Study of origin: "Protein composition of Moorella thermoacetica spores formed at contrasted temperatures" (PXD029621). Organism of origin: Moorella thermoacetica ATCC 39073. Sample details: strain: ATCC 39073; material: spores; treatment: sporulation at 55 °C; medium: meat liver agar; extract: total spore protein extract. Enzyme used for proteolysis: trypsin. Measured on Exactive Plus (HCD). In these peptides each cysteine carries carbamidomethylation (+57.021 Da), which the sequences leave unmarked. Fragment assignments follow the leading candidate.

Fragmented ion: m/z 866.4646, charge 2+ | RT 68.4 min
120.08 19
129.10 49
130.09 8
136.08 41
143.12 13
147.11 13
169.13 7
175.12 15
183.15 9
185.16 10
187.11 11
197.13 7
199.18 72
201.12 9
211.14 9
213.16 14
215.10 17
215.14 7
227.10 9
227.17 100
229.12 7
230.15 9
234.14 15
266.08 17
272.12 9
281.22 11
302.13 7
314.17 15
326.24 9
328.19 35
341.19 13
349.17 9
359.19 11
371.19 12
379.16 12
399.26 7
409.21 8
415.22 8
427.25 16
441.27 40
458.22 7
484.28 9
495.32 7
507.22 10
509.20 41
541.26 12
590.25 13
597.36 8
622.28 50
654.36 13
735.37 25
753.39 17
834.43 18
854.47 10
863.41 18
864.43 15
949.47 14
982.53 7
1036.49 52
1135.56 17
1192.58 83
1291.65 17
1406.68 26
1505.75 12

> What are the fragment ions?
y1 = 147.11 | y2 = 234.14 | y3 = 349.17 | y4 = 509.20 | y5 = 622.28 | y6 = 735.37 | y7 = 834.43 | y8 = 949.47 | y9 = 1036.49 | y10 = 1135.56 | y11 = 1192.58 | y12 = 1291.65 | y13 = 1406.68 | y14 = 1505.75 | b2 = 227.17 | b3 = 326.24 | b4 = 441.27 | b6 = 597.36 | y1-H2O = 129.10 | y1-NH3 = 130.09 | a2 = 199.18 | LV-CO internal = 185.16 | VS internal = 187.11 | LV internal = 213.16 | VD internal = 215.10 | DVG internal = 272.12 | VSD internal = 302.13 | VDV internal = 314.17 | LVD internal = 328.19 | VDVG internal = 371.19 | SDVI internal = 415.22 | LVDV internal = 427.25

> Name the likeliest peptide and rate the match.
- LLVDVGVSDVILCDSK, firm

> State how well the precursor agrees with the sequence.
The m/z should be 866.4635 in theory, so the error is +1.3 ppm.